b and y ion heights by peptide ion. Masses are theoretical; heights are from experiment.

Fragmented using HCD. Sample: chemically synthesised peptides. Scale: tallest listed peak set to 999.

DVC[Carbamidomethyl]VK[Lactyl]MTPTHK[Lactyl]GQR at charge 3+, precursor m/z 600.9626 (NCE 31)
<peaks>
(175.119, 999) [y1]
(215.103, 615) [b2]
(303.178, 44) [y2]
(337.663, 35) [b5++]
(349.191, 126) [y5++]
(360.199, 267) [y3]
(375.133, 23) [b3]
(448.241, 338) [y7++]
(474.202, 13) [b4]
(498.765, 332) [y8++]
(560.315, 193) [y4]
(564.285, 316) [y9++]
(621.286, 33) [b10++]
(664.343, 755) [y10++]
(697.374, 177) [y5]
(713.877, 451) [y11++]
(793.893, 37) [y12++]
(798.422, 83) [y6]
(813.884, 63) [b13++]
(895.474, 676) [y7]
(996.522, 281) [y8]
(1104.506, 8) [b9]
(1127.563, 261) [y9]
(1327.679, 104) [y10]
</peaks>

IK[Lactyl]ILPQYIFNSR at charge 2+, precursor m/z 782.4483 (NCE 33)
<peaks>
(175.119, 24) [y1]
(262.151, 11) [y2]
(314.207, 683) [b2]
(376.194, 20) [y3]
(427.292, 339) [b3]
(512.764, 51) [y8++]
(523.262, 52) [y4]
(540.376, 24) [b4]
(569.306, 13) [y9++]
(636.346, 34) [y5]
(799.410, 59) [y6]
(927.468, 30) [y7]
(1024.521, 999) [y8]
(1137.605, 308) [y9]
(1250.689, 373) [y10]
(1450.805, 9) [y11]
</peaks>

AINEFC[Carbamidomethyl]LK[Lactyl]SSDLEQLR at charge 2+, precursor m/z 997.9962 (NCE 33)
<peaks>
(175.119, 999) [y1]
(185.128, 155) [b2]
(288.203, 130) [y2]
(299.171, 163) [b3]
(428.214, 182) [b4]
(658.388, 235) [y5]
(860.447, 320) [y7]
(947.479, 832) [y8]
(1147.595, 648) [y9]
(1260.679, 289) [y10]
</peaks>

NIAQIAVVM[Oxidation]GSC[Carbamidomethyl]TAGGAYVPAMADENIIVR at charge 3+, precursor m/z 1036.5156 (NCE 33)
<peaks>
(175.119, 254) [y1]
(228.134, 217) [b2]
(274.187, 32) [y2]
(299.171, 105) [b3]
(372.224, 43) [y6++]
(427.230, 121) [b4]
(540.314, 96) [b5]
(611.351, 97) [b6]
(614.821, 67) [y11++]
(710.420, 109) [b7]
(743.441, 121) [y6]
(809.488, 40) [b8]
(858.468, 67) [y7]
(929.505, 133) [y8]
(1060.546, 159) [y9]
(1131.583, 96) [y10]
(1228.635, 999) [y11]
(1327.704, 87) [y12]
(1490.767, 73) [y13]
(1618.826, 84) [y15]
</peaks>

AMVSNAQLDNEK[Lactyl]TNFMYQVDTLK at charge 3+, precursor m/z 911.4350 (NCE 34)
<peaks>
(147.113, 242) [y1]
(203.085, 671) [b2]
(260.197, 109) [y2]
(302.153, 131) [b3]
(361.245, 198) [y3]
(389.185, 120) [b4]
(476.271, 427) [y4]
(574.265, 243) [b6]
(575.340, 349) [y5]
(702.324, 247) [b7]
(703.398, 338) [y6]
(815.408, 189) [b8]
(866.462, 697) [y7]
(868.401, 999) [b15++]
(930.435, 46) [b9]
(997.502, 662) [y8]
(1015.991, 47) [y16++]
(1115.538, 136) [y18++]
(1144.571, 410) [y9]
(1172.560, 58) [y19++]
(1173.521, 207) [b11]
(1258.614, 372) [y10]
(1359.661, 376) [y11]
(1559.777, 73) [y12]
</peaks>

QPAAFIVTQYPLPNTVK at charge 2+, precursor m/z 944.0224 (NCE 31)
<peaks>
(147.113, 641) [y1]
(226.119, 123) [b2]
(246.181, 154) [y2]
(297.156, 185) [b3]
(347.229, 141) [y3]
(368.193, 119) [b4]
(461.272, 59) [y4]
(515.261, 38) [b5]
(558.325, 999) [y5]
(628.345, 28) [b6]
(671.409, 14) [y6]
(727.414, 80) [b7]
(768.461, 736) [y7]
(931.525, 354) [y8]
(1160.631, 234) [y10]
(1216.636, 8) [b11]
(1259.699, 339) [y11]
(1329.720, 36) [b12]
(1372.783, 165) [y12]
(1426.773, 336) [b13]
(1519.852, 65) [y13]
(1590.889, 64) [y14]
</peaks>

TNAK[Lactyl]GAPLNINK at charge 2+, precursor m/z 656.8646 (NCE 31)
<peaks>
(147.113, 312) [y1]
(216.098, 600) [b2]
(261.156, 236) [y2]
(287.135, 383) [b3]
(374.240, 74) [y3]
(385.232, 16) [y7++]
(470.248, 112) [b9++]
(487.251, 149) [b4]
(488.283, 181) [y4]
(513.801, 113) [y9++]
(526.790, 57) [b10++]
(544.273, 70) [b5]
(606.341, 37) [y11++]
(615.310, 106) [b6]
(698.420, 999) [y6]
(712.362, 83) [b7]
(769.457, 140) [y7]
(826.478, 908) [y8]
(939.489, 14) [b9]
(1026.594, 278) [y9]
(1052.573, 3) [b10]
(1097.631, 177) [y10]
(1166.616, 14) [b11]
</peaks>

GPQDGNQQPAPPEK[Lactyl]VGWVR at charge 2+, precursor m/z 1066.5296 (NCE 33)
<peaks>
(155.081, 19) [b2]
(175.119, 130) [y1]
(274.187, 38) [y2]
(283.140, 45) [b3]
(398.167, 67) [b4]
(517.288, 88) [y4]
(569.231, 29) [b6]
(570.314, 42) [y9++]
(616.357, 47) [y5]
(697.290, 43) [b7]
(816.473, 90) [y6]
(825.349, 30) [b8]
(993.438, 53) [b10]
(1042.568, 91) [y8]
(1139.621, 737) [y9]
(1210.658, 86) [y10]
(1307.711, 999) [y11]
(1435.769, 120) [y12]
(1563.828, 31) [y13]
(1734.892, 28) [y15]
(1849.919, 25) [y16]
</peaks>

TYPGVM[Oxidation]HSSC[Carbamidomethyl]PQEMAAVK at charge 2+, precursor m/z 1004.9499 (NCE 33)
<peaks>
(147.113, 687) [y1]
(246.181, 999) [y2]
(265.118, 554) [b2]
(317.218, 617) [y3]
(388.255, 804) [y4]
(519.296, 637) [y5]
</peaks>

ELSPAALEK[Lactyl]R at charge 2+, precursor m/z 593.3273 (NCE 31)
<peaks>
(175.119, 889) [y1]
(243.134, 999) [b2]
(330.166, 150) [b3]
(375.235, 418) [y2]
(380.222, 9) [y6++]
(427.219, 20) [b4]
(428.748, 655) [y7++]
(472.264, 300) [y8++]
(504.278, 223) [y3]
(569.293, 38) [b6]
(617.362, 439) [y4]
(682.377, 41) [b7]
(688.399, 710) [y5]
(759.436, 431) [y6]
(811.420, 198) [b8]
(856.489, 641) [y7]
(943.521, 241) [y8]
(1056.605, 9) [y9]
</peaks>

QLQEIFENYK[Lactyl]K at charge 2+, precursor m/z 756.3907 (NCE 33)
<peaks>
(147.113, 622) [y1]
(242.150, 440) [b2]
(347.229, 650) [y2]
(370.208, 116) [b3]
(499.251, 96) [b4]
(510.292, 296) [y3]
(624.335, 348) [y4]
(635.819, 220) [y9++]
(692.361, 191) [y10++]
(753.378, 371) [y5]
(900.446, 999) [y6]
(1013.530, 414) [y7]
(1142.573, 339) [y8]
(1165.552, 120) [b9]
(1270.631, 338) [y9]
(1365.668, 109) [b10]
(1383.715, 43) [y10]
</peaks>

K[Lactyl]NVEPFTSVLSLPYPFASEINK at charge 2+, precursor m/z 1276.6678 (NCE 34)
<peaks>
(147.113, 128) [y1]
(261.156, 98) [y2]
(315.166, 480) [b2]
(414.235, 547) [b3]
(503.282, 87) [y4]
(543.277, 170) [b4]
(590.314, 80) [y5]
(661.352, 106) [y6]
(888.446, 119) [b7]
(905.473, 623) [y8]
(1068.536, 88) [y9]
(1165.589, 999) [y10]
(1278.673, 182) [y11]
(1365.705, 198) [y12]
(1478.789, 142) [y13]
</peaks>

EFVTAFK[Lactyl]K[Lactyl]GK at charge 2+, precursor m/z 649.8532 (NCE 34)
<peaks>
(147.113, 78) [y1]
(204.134, 128) [y2]
(277.118, 605) [b2]
(376.187, 82) [b3]
(376.221, 71) [y5++]
(404.250, 561) [y3]
(411.740, 25) [y6++]
(462.263, 19) [y7++]
(477.234, 26) [b4]
(511.798, 9) [y8++]
(604.366, 420) [y4]
(751.435, 618) [y5]
(822.472, 615) [y6]
(923.520, 999) [y7]
(1022.588, 338) [y8]
(1169.656, 13) [y9]
</peaks>

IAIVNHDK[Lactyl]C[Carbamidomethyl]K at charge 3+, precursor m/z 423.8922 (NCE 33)
<peaks>
(147.113, 420) [y1]
(185.128, 999) [b2]
(298.213, 15) [b3]
(482.267, 246) [b8++]
</peaks>